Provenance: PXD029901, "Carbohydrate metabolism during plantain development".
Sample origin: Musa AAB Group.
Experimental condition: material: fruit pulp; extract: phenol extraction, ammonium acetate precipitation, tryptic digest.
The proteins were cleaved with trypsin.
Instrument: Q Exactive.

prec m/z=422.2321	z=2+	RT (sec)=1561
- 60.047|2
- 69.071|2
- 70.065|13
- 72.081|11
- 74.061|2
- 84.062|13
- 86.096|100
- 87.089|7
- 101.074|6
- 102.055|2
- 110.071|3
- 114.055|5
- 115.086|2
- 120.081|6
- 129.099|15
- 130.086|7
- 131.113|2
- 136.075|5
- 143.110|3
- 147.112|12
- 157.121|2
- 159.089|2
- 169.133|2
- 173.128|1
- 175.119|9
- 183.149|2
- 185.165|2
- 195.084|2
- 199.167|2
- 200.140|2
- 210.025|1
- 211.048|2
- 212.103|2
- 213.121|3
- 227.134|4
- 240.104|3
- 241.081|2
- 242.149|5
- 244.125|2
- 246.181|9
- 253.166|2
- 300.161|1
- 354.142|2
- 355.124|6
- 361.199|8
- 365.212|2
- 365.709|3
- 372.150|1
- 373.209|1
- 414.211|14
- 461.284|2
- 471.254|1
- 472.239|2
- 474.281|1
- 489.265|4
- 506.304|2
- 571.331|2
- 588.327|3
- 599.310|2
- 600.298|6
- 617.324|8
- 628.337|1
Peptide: (ac)-AIQQDVK (prob. 0.99)
Modified residues: acetylation on the N-terminus
Molecular formula: C36H62N10O13
Error: -0.2 ppm
Explained intensity: 51%
Cleavages seen: 5 of 6
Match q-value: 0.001
Observed mass: 842.450 Da
Stretches of unproven order: Q4-D5
Ion assignments:
72.081,V immonium
86.096,L/I immonium
114.055,b1
130.086,y1-NH3
147.112,y1
242.149,internal IQ
246.181,y2
300.161,y5-H2O 2+
365.709,y6 2+
372.150,internal QQD
471.254,y4-H2O
472.239,y4-NH3
489.265,y4
599.310,y5-H2O
600.298,y5-NH3
617.324,y5